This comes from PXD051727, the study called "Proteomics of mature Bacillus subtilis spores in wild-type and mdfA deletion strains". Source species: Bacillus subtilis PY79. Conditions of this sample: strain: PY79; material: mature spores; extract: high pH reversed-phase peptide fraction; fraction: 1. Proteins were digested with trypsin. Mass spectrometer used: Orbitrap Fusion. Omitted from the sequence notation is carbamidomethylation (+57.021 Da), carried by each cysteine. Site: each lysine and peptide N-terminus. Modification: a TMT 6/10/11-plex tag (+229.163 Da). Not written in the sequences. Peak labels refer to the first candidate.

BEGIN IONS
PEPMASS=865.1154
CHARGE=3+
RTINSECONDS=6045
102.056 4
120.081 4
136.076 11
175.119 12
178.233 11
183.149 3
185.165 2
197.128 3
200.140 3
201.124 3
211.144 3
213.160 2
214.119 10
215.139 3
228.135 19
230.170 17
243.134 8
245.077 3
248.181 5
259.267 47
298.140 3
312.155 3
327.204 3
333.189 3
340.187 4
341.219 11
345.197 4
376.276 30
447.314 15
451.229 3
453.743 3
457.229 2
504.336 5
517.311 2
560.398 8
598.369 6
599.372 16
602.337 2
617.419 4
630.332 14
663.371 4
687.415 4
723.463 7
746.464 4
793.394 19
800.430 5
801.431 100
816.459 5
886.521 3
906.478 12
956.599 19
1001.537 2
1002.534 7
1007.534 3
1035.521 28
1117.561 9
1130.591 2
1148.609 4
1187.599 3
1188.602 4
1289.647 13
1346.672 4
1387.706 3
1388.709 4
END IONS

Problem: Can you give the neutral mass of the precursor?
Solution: Subtract 1.00728 from the m/z and multiply the result by 3: 2592.324 Da.

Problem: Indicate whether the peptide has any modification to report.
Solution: Yes, the peptide has deamidation on N1.

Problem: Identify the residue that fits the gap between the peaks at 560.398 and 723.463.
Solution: A residue mass of 163.063, that of tyrosine (Y), matches the observed gap of 163.065.

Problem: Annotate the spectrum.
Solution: 376.276 (y1 +K), 447.314 (y2 +A), 560.398 (y3 +L), 723.463 (y4 +Y), 886.521 (y5 +Y), 1130.591 (y7 +DE), 345.197 (b1 +N[Deamidated]), 630.332 (b4 +EGV), 793.394 (b5 +Y), 906.478 (b6 +L), 1035.521 (b7 +E), 1148.609 (b8 +L), 1346.672 (b10-18), 602.337 (a4), 102.056 (Imm-E), 136.076 (Imm-Y), 230.170 (intact tag)

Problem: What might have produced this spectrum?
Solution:
1. N[Deamidated]EGVYLELESVDEYYLAK, probability 0.99

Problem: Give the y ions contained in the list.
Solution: y1, y2, y3, y4, y5 and y7.

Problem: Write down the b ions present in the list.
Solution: b1, b4, b5, b6, b7 and b8.

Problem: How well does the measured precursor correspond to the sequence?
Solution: The expected m/z is 865.1157, making the error -0.3 ppm.

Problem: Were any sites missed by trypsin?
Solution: No site was missed.